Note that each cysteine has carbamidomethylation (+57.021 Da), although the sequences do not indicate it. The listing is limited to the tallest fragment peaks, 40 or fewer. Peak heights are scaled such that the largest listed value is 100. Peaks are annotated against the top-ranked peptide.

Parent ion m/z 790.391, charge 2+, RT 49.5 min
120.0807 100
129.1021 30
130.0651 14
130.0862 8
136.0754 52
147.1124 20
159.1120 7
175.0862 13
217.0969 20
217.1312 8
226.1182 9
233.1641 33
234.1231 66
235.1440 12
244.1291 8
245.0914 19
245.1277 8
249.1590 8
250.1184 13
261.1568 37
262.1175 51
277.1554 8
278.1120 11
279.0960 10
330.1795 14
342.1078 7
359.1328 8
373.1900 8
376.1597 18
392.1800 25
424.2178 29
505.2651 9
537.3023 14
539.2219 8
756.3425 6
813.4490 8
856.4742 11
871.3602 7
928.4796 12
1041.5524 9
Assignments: 147.1124: y1+ +K, 261.1568: y2+ +N, 424.2178: y3+ +Y, 537.3023: y4+ +I, 813.4490: y6+ +YL, 928.4796: y7+ +D, 1041.5524: y8+ +I, 262.1175: b2+ +NF, 376.1597: b3+ +N, 539.2219: b4+ +Y, 129.1021: y1-H2O+, 130.0862: y1-NH3+, 244.1291: y2-NH3+, 245.0914: b2-NH3+, 359.1328: b3-NH3+, 234.1231: a2+, 249.1590: internal YI-CO, 250.1184: internal NY-CO, 277.1554: internal YI, 278.1120: internal NY, 279.0960: internal DY, 392.1800: internal YID, 505.2651: internal IDYL, 120.0807: F immonium, 136.0754: Y immonium
Likeliest peptide: NFNYIDYLIYNK
Est. probability: 0.99
Formula: C76H106N16O21; Monoisotopic mass: 1578.7718 Da; Bonds covered: 9 of 11; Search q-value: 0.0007

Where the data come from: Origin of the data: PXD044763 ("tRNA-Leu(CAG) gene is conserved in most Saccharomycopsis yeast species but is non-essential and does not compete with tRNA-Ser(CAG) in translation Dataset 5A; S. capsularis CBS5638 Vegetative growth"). Sample source (organism): Saccharomycopsis capsularis. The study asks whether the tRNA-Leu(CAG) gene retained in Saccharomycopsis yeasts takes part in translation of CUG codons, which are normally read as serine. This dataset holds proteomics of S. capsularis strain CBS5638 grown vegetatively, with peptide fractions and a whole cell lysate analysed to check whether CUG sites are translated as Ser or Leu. Experimental condition: strain: CBS5638; material: cells; time: 3 days (vegetative growth); medium: YPD agar. Protein digestion was performed with trypsin. Fragment spectra were generated by HCD and measured on Q Exactive.